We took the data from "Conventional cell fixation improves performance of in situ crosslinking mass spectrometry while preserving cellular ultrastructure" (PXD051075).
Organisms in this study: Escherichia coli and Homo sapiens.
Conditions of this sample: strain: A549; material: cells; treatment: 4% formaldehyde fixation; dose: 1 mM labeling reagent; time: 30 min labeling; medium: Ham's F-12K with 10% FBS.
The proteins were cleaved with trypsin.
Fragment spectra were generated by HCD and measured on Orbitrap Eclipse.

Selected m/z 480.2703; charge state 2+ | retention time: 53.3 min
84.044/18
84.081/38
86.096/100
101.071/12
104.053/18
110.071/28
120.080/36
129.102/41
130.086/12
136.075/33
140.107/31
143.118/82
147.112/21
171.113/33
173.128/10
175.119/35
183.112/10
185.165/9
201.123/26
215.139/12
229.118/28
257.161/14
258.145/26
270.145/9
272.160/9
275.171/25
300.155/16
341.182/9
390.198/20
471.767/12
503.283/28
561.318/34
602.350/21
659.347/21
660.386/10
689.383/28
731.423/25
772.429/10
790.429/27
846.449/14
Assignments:
175.119: y1 +R
561.318: y4 +MK[+56.0262]A
660.386: y5 +V
731.423: y6 +A
846.449: y7 +D
229.118: b2 +LD
300.155: b3 +A
201.123: a2
272.160: a3
86.096: Imm-L/I
104.053: Imm-M
Best match: LDAVMK[+56.0262]AR
Match confidence: strong
Molecular formula: C41H74N12O12S | Theoretical neutral mass: 958.5270 Da | Share of listed intensity explained: 32% | Bond coverage: 5 of 7 | Precursor neutral mass: 958.526 Da | Order not shown by the fragments: M5-A7